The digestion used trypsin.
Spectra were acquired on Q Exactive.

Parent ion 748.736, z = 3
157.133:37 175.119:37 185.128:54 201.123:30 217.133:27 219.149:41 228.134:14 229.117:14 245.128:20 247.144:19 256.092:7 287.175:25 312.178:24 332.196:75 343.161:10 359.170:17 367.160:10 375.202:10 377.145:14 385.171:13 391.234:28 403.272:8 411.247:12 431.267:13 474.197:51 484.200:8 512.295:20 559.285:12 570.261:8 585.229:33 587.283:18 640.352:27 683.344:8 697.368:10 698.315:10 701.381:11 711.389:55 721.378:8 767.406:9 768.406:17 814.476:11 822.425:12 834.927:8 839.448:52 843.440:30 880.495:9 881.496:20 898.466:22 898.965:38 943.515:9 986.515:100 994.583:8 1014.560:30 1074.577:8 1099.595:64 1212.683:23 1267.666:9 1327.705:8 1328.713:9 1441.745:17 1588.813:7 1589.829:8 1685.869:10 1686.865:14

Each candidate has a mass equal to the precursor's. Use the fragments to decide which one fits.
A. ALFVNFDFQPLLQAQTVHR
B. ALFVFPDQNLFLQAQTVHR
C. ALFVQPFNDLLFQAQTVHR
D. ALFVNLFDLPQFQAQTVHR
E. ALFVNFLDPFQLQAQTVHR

Final answer: C, ALFVQPFNDLLFQAQTVHR. Matched ions (b and y): 10 for A, 12 for B, 19 for C, 11 for D and 10 for E.

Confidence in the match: 99%
Explained peaks: 175.12 y1, 312.18 y2, 411.25 y3, 512.30 y4, 640.35 y5, 711.39 y6, 839.45 y7, 986.52 y8, 1099.60 y9, 1212.68 y10, 1327.71 y11, 1441.75 y12, 721.38 y12 2+, 1588.81 y13, 1685.87 y14, 843.44 y14 2+, 185.13 b2, 332.20 b3, 431.27 b4, 822.43 y7-NH3, 834.93 y14-NH3 2+, 898.47 y15-H2O 2+, 898.97 y15-NH3 2+, 157.13 a2, 403.27 a4, 201.12 internal TV, 217.13 internal PF-CO, 219.15 internal FV-CO, 228.13 internal VQ, 229.12 internal DL, 245.13 internal PF, 247.14 internal FV, 343.16 internal NDL, 359.17 internal PFN, 375.20 internal FVQ, 377.15 internal FND, 474.20 internal PFND, 587.28 internal PFNDL, 1328.71 y11 isotope, 1589.83 y13 isotope, 1686.87 y14 isotope